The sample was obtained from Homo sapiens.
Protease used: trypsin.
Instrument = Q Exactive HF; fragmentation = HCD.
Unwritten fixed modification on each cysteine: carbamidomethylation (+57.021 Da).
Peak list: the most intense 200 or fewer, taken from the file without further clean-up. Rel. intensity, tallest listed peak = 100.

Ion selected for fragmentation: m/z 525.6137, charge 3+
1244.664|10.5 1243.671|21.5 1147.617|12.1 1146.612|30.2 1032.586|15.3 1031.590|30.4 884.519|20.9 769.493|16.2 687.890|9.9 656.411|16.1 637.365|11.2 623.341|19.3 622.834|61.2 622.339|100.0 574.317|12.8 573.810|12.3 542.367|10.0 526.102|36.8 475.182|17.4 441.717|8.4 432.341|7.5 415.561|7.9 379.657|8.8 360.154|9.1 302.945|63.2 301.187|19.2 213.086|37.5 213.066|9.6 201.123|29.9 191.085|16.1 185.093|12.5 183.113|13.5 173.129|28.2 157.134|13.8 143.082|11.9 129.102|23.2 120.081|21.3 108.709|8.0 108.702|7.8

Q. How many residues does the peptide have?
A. The peptide has 14 residues.

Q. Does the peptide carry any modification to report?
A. No, none to report.

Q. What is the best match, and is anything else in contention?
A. ISMPDFDLNLKGPK - 0.99

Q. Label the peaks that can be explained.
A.
* 622.339 = y11 2+
* 213.086 = int. PD
* 1031.590 = y9
* 1146.612 = y10
* 201.123 = b2
* 173.129 = a2
* 129.102 = y1-H2O
* 1243.671 = y11
* 120.081 = imm F
* 884.519 = y8
* 301.187 = y3
* 475.182 = int. PDFD
* 769.493 = y7
* 656.411 = y6
* 1032.586 = y9 isotope
* 183.113 = b2-H2O
* 574.317 = y10 2+ isotope
* 185.093 = int. PD-CO
* 573.810 = y10 2+
* 1147.617 = y10 isotope
* 1244.664 = y11 isotope
* 542.367 = y5
* 360.154 = int. PDF

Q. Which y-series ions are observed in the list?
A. y3, y5, y6, y7, y8, y9, y10 and y11.

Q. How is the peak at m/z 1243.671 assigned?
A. m/z 1243.671: y11, the last 11 residues (PDFDLNLKGPK), charge 1+.